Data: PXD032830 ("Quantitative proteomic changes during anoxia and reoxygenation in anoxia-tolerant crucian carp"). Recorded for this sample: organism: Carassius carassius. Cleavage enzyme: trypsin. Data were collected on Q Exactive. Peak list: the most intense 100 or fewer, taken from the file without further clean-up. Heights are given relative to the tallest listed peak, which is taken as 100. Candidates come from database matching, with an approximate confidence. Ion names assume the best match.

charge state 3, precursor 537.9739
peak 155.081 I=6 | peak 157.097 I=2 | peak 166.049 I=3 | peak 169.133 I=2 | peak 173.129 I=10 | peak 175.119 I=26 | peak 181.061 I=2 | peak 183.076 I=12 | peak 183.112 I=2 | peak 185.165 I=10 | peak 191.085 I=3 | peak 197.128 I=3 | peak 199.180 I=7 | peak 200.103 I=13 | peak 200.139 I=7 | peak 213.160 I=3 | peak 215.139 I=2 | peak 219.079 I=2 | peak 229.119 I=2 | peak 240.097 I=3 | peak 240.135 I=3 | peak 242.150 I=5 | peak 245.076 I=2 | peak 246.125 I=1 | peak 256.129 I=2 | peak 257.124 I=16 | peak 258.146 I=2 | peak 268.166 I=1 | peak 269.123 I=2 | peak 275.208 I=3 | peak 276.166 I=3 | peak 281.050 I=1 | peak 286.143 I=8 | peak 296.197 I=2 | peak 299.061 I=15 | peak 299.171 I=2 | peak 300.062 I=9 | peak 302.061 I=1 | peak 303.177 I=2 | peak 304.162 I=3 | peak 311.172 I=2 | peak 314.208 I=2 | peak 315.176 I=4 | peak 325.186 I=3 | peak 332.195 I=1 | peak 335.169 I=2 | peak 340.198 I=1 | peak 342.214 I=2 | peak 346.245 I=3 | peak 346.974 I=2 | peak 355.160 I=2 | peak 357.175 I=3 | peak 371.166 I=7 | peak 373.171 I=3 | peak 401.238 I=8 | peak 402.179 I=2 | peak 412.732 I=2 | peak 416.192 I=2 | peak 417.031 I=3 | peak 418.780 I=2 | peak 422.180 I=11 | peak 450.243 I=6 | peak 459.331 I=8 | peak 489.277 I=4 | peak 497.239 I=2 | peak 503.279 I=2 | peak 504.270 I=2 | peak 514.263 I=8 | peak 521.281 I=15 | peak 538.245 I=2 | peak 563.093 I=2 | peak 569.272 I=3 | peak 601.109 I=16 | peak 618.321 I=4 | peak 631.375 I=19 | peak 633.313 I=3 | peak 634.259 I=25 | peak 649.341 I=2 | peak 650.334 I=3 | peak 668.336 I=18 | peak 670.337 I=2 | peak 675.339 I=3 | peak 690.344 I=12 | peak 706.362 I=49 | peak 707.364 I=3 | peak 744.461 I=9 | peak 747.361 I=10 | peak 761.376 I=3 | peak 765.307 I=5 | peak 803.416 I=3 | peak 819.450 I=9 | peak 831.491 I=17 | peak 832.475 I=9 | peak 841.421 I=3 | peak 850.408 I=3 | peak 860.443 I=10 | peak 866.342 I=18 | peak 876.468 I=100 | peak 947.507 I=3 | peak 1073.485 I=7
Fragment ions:
  268.166 b3-17
  275.208 y2
  346.245 y3
  459.331 y4
  497.239 b5-17
  514.263 b5
  631.375 y6
  668.336 b7
  744.461 y7
  831.491 y8
Match: VKGDNPGISIGDIAKK
Confidence: probable
Mods: none
Elemental formula: C70H122N20O23
Matched intensity: 13%
Cleavages seen: 8 of 15
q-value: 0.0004
Precursor neutral mass: 1610.900 Da
Order not shown by the fragments: V1-N5, P6-G7, G11-D12
Further peaks fit a co-eluting peptide: AQGLGQAFQR, charge 2, m/z 538.29; its peaks: y1 175.119, b2 200.103, b3 257.124, y2 303.177, y3 450.243, y4 521.281, y5 649.341, y6 706.362, y7 819.450, y8 876.468